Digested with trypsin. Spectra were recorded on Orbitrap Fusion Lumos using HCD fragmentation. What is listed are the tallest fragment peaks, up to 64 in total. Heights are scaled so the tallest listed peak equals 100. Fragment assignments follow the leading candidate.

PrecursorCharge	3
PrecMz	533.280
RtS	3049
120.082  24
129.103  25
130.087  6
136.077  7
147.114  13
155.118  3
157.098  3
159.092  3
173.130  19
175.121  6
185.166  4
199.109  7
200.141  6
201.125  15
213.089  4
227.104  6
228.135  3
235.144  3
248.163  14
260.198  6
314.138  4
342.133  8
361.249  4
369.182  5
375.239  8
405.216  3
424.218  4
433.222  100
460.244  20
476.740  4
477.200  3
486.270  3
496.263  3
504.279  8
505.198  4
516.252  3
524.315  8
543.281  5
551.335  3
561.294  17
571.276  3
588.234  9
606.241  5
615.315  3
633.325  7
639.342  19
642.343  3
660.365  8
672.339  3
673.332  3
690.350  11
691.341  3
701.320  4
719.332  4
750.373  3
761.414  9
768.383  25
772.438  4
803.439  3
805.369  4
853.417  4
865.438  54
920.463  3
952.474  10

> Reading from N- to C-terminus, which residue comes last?
K (lysine).

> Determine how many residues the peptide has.
The peptide has 14 residues.

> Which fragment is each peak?
120.082 = imm(F); 129.103 = y1-18; 130.087 = y1-17; 147.114 = y1; 248.163 = y2; 314.138 = int. TPD; 405.216 = b3; 460.244 = y4; 504.279 = y9^2; 516.252 = b4-18; 543.281 = y5-18; 561.294 = y5; 660.365 = y6; 672.339 = b6-18; 673.332 = b6-17; 690.350 = b6; 761.414 = y7; 920.463 = b8-18

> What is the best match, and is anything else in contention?
FKEEGVFTVTPDTK [99%]

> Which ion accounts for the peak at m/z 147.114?
m/z 147.114 corresponds to y1, i.e. the last residue (K), charge 1+.

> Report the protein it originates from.
CUB domain-containing protein 1 (CDCP1, Q9H5V8), residues 541 to 554.